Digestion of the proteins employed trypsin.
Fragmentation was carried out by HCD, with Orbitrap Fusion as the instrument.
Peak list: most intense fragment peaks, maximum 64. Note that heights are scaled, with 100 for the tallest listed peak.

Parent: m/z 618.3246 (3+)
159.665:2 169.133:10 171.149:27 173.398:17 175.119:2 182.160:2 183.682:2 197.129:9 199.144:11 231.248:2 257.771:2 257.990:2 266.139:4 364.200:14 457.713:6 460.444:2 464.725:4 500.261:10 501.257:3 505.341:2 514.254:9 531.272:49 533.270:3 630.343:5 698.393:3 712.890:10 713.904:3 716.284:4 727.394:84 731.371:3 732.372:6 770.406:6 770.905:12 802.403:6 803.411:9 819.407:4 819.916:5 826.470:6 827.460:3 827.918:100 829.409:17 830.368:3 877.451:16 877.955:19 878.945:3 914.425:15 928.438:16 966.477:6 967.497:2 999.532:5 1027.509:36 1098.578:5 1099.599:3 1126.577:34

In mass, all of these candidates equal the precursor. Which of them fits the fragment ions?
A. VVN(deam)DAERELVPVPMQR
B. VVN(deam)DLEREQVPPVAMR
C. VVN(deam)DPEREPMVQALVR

VVN(deam)DAERELVPVPMQR, option A.

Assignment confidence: near certain, 98%
Ions assigned: y1 at 175.119; y4 at 531.272; y4^2 at 266.139; y5 at 630.343; y6 at 727.394; y6^2 at 364.200; y7 at 826.470; y12^2 at 712.890; y13^2 at 770.406; y14^2 at 827.918; y15^2 at 877.451; b2 at 199.144; b8 at 914.425; b8^2 at 457.713; b9 at 1027.509; b9^2 at 514.254; b10 at 1126.577; y14-17^2 at 819.407; a2 at 171.149; a10 at 1098.578; int. VP-28 at 169.133; int. VP at 197.129; y14-17^2+i at 819.916; y15^2+i at 877.955